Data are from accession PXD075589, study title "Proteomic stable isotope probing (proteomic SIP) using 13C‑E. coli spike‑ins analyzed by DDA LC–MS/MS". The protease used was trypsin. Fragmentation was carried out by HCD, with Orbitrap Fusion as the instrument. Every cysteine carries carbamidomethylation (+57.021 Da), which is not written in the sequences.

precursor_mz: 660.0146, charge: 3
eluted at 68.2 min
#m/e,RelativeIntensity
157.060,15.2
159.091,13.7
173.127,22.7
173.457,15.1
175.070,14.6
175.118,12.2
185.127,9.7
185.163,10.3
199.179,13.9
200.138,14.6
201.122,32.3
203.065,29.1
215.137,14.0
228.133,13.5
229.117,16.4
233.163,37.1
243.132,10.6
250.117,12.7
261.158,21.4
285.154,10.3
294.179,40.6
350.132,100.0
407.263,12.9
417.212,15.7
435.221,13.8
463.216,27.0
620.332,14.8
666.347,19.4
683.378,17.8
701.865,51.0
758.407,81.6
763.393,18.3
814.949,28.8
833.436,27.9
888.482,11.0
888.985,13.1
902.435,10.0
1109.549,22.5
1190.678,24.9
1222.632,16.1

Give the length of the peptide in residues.
The peptide has 17 residues.

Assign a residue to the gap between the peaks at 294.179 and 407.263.
Peak-to-peak difference 113.084; matches leucine or isoleucine (L/I), residue mass 113.084.

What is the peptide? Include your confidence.
1. SDFIIAINRDPEAEIFK (0.99)

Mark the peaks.
ion	m/z
a2	175.07
internal IA	185.13
internal IN-CO	200.14
b2	203.07
internal EI-CO	215.14
internal IN	228.13
internal FI-CO	233.16
internal EI	243.13
internal FI	261.16
y2	294.18
b3	350.13
y3	407.26
a4	435.22
b4	463.22
y11 2+	666.35
y12 2+	701.87
y13 2+	758.41
y14 2+	814.95
y7	833.44
y15 2+	888.48
y15 2+ iso1	888.99

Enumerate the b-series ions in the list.
b2, b3 and b4.

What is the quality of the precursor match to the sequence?
The error is +0.6 ppm relative to the theoretical m/z of 660.0142.

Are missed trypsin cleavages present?
It contains 1, located after R9.